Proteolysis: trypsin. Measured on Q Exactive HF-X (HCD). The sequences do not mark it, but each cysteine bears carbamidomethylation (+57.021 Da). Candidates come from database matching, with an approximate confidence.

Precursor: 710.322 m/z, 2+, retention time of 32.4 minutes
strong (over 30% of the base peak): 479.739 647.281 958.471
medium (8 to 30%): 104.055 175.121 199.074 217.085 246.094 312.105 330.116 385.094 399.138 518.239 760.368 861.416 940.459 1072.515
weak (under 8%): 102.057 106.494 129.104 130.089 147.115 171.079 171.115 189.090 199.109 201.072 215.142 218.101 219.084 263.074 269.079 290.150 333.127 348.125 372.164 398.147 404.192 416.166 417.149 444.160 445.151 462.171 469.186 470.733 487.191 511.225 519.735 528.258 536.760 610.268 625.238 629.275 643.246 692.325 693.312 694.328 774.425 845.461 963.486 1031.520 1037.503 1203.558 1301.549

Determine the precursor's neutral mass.
1418.629 Da, the result of (m/z minus 1.00728) times 2.

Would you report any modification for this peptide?
Modifications to report: none.

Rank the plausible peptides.
  ESMNPTLENNDR [0.99]

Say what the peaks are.
y8+ at 958.471, y8++ at 479.739, y5+ at 647.281, immonium M at 104.055, b3-H2O+ at 330.116, int(MN) at 246.094, y6+ at 760.368, y4+ at 518.239, y1+ at 175.121, y9+ at 1072.515, y7+ at 861.416, b2-H2O+ at 199.074, b2+ at 217.085, y8-H2O+ at 940.459, a1+ at 102.057, b4-H2O+ at 444.160, a2+ at 189.090, b3+ at 348.125, b4+ at 462.171, y9++ at 536.760, int(PT-CO) at 171.115, int(PT) at 199.109, y8-H2O++ at 470.733, int(TL) at 215.142, int(SM-H2O) at 201.072, int(SMN) at 333.127, y5-H2O+ at 629.275, y3+ at 404.192, y10+ at 1203.558, y2+ at 290.150, int(SM) at 219.084, b6-NH3+ at 643.246

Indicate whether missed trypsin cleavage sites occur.
No, none.

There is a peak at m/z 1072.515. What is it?
m/z 1072.515: y9+, the last 9 residues (NPTLENNDR), charge 1+.

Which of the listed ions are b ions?
b2, b3 and b4.

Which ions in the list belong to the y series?
y1, y2, y3, y4, y5, y6, y7, y8, y9 and y10.